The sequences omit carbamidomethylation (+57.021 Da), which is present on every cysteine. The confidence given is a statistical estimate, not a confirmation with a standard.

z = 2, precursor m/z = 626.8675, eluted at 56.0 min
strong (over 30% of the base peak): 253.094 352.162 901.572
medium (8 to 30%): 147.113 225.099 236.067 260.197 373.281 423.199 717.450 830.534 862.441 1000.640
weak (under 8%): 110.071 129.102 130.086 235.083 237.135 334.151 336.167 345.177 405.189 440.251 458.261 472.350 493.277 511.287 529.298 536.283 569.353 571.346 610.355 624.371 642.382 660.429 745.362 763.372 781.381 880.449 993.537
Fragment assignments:
y(1) +K: 147.113
y(2) +L: 260.197
y(3) +L: 373.281
y(4) +V: 472.350
y(6) +ST: 660.429
y(7) +G: 717.450
y(8) +I: 830.534
y(9) +A: 901.572
y(10) +V: 1000.640
y(11)^2 +H: 569.353
b(2) +DH: 253.094
b(3) +V: 352.162
b(4) +A: 423.199
b(5) +I: 536.283
b(8) +GST: 781.381
b(9) +V: 880.449
b(10) +L: 993.537
y(1)-18: 129.102
y(1)-17: 130.086
b(2)-18: 235.083
b(3)-18: 334.151
b(4)-18: 405.189
b(8)-18: 763.372
b(9)-18: 862.441
a(2): 225.099
int HV: 237.135
int GSTV: 345.177
immonium H: 110.071
Suggested sequence: DHVAIGSTVLLK, confident
PTMs: none; Formula: C56H97N15O17; Calculated monoisotopic mass: 1251.7187 Da; Error: +1.4 ppm; Bonds covered: 10 of 11; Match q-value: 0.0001; Taxon: Dehalobacter restrictus; Order taken from the database: S7-T8

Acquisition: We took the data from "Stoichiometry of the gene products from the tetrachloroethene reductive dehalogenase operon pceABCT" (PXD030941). The sample analysed here came from Dehalobacter restrictus. Protease for the digest: trypsin. For these measurements the instrument was Orbitrap Exploris 480 and fragmentation was done by HCD.